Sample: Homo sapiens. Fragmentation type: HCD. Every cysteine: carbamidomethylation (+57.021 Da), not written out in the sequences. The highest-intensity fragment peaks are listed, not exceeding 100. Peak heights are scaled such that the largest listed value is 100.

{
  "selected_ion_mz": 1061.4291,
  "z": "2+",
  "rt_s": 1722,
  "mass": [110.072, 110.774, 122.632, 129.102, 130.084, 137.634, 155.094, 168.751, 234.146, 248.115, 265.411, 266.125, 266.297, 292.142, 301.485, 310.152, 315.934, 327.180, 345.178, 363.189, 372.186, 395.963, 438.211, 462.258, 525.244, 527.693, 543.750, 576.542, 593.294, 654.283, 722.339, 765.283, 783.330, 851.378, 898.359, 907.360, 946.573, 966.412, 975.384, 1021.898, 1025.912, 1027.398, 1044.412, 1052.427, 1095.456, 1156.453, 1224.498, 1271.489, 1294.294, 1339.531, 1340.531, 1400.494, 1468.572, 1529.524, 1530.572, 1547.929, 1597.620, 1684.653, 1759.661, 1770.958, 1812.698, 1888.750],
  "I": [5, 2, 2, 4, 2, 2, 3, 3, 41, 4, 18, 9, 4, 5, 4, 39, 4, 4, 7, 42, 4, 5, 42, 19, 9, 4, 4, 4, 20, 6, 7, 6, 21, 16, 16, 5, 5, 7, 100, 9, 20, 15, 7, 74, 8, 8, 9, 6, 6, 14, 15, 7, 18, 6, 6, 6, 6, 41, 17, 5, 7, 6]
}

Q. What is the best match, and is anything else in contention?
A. ATHQSEEDEEDEEMVESK
Certainty: confident, 99%

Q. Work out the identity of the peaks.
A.
m/z 975.384: y16²⁺
m/z 1052.427: prec-H2O²⁺
m/z 363.189: y3
m/z 438.211: b4
m/z 1684.653: y14
m/z 234.146: y2
m/z 310.152: b3
m/z 783.330: b7
m/z 593.294: y5
m/z 1025.912: y17²⁺
m/z 462.258: y4
m/z 1468.572: y12
m/z 1759.661: b15
m/z 851.378: y7
m/z 898.359: b8
m/z 1340.531: y11 isotope
m/z 1027.398: b9
m/z 1339.531: y11
m/z 266.125: internal HQ
m/z 525.244: b5
m/z 1224.498: y10
m/z 1156.453: b10
m/z 1095.456: y9
m/z 722.339: y6
m/z 966.412: y8
m/z 1400.494: b12
m/z 1812.698: y15
m/z 345.178: y3-H2O
m/z 654.283: b6
m/z 1597.620: y13
m/z 765.283: b13²⁺
m/z 1271.489: b11
m/z 110.072: H immonium
m/z 292.142: b3-H2O
m/z 129.102: y1-H2O
m/z 130.084: y1-NH3

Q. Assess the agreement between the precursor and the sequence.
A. Theoretical m/z 1061.4237; mass error +5.1 ppm.